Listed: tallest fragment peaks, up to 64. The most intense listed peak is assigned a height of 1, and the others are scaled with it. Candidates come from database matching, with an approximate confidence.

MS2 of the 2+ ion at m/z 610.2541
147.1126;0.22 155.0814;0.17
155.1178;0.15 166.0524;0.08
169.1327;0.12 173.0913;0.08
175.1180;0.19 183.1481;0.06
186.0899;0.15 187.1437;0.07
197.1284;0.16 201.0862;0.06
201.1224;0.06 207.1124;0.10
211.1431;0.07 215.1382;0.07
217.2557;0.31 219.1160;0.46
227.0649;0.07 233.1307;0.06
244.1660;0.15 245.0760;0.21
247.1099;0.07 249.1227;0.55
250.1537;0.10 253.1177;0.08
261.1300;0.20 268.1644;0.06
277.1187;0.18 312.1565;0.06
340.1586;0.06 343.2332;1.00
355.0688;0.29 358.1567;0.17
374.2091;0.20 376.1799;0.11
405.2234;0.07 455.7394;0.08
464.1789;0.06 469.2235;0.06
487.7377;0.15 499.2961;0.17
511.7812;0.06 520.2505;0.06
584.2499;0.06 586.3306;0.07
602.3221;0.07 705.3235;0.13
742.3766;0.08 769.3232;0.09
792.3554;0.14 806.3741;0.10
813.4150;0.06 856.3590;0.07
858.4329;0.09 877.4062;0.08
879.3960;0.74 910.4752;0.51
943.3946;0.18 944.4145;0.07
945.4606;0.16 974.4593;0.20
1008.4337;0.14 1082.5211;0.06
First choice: FESSGQDM(+15.99)FR
Match probability: 90%
Chemical formula: C51H74N14O19S
Monoisotopic mass: 1218.4975 Da
Error: -3.2 ppm
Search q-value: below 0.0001
Protein's organism: Homo sapiens
Ion assignments: y1 175.1180; y3 469.2235; y4 584.2499; y6 769.3232; y7 856.3590; y8 943.3946; b2 277.1187; y3-CH4SO 405.2234; y4-CH4SO 520.2505; y8-CH4SO 879.3960; y9-CH4SO 1008.4337; a2 249.1227

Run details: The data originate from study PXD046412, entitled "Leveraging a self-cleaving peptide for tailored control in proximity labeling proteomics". Organism(s): Homo sapiens. Sample conditions: material: cells; extract: streptavidin pull-down of biotinylated proteins. Protein digestion was performed with trypsin. Instrument | Q Exactive HF. Fragments with a clear isotope pattern were recalculated as singly charged ions.